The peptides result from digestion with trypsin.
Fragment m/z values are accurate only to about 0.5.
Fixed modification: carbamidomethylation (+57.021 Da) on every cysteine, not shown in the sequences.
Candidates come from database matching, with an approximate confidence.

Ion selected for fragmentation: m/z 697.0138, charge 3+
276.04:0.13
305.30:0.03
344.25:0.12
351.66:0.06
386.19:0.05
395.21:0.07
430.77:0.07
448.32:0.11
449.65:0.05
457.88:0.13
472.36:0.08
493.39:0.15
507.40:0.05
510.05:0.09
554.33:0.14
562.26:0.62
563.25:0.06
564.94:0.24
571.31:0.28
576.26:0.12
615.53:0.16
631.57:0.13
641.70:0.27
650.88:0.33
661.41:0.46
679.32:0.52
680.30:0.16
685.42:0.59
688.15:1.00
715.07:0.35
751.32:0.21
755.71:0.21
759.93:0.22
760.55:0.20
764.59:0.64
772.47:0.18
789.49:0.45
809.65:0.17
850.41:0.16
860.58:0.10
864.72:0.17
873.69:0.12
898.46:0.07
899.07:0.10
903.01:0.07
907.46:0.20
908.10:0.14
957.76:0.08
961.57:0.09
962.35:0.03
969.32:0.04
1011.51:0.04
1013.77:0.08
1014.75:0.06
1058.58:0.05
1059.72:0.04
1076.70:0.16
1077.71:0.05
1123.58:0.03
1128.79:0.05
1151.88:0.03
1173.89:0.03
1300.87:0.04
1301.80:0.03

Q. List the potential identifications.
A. TGNAQVSQKVDTAQVNGDTR
Assignment confidence: 99%
Other contenders: none found

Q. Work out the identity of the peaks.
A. 764.59 b15++; 562.26 y5+; 661.41 y6+; 789.49 y7+; 715.07 b14++; 650.88 b13++; 571.31 b6+; 564.94 b11++; 759.93 y14++; 907.46 b18++; 772.47 y7-NH3+; 809.65 y15++; 864.72 y16-H2O++; 615.53 b12++; 850.41 b17++; 1076.70 y10+; 554.33 b6-NH3+; 457.88 b9++; 873.69 y16++; 344.25 b4+; 448.32 y4+; 860.58 y8+; 961.57 y9+; 472.36 b5+; 898.46 b18-H2O++; 395.21 y7++; 430.77 y8++; 563.25 y5+ 13C; 507.40 b10++; 1077.71 y10+ 13C; 1058.58 y10-H2O+; 1059.72 y10-H2O+ 13C; 1300.87 b13+; 1301.80 b13+ 13C

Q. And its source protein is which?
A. Bifunctional autolysin (atl, P0C5Z8), residues 94 to 113 (shared; other genes: 13).

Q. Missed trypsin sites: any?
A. Yes: after K9 (1 in all).